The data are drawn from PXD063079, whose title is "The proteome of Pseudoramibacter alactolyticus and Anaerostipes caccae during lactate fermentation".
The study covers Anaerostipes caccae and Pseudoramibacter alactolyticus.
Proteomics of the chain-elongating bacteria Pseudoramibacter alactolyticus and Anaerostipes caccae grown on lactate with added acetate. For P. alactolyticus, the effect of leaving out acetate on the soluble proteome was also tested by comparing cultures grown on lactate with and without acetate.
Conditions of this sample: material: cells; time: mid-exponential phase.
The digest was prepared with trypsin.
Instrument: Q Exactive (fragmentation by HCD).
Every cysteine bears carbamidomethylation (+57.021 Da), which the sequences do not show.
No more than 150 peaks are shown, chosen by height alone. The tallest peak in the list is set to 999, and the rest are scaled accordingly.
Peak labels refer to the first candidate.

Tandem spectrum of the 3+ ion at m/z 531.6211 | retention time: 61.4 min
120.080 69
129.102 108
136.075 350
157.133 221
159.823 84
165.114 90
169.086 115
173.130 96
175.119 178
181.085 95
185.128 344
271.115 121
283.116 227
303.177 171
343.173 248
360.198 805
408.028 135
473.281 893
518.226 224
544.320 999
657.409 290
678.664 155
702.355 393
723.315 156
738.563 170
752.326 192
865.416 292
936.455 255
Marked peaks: y1 +R = 175.119, y3 +GA = 303.177, y4 +G = 360.198, y5 +I = 473.281, y6 +A = 544.320, y7 +L = 657.409, b2 +AL = 185.128, b5 +DM(+15.99)A = 518.226, b7 +LA = 702.355, b8 +Y = 865.416, b9 +A = 936.455, y4-NH3 = 343.173, a2 = 157.133, Imm-Y = 136.075
Proposed peptides:
* ALDM(+15.99)ALAYALAIGGAR (very strong)
Modified residues: oxidation on M4
Theoretical neutral mass: 1591.8392 Da
Bond coverage: 10 of 15
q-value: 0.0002
Protein's organism: Anaerostipes caccae
Residues whose order the peaks leave open: A1-L2, D3-A5, L6-A7, G14-A15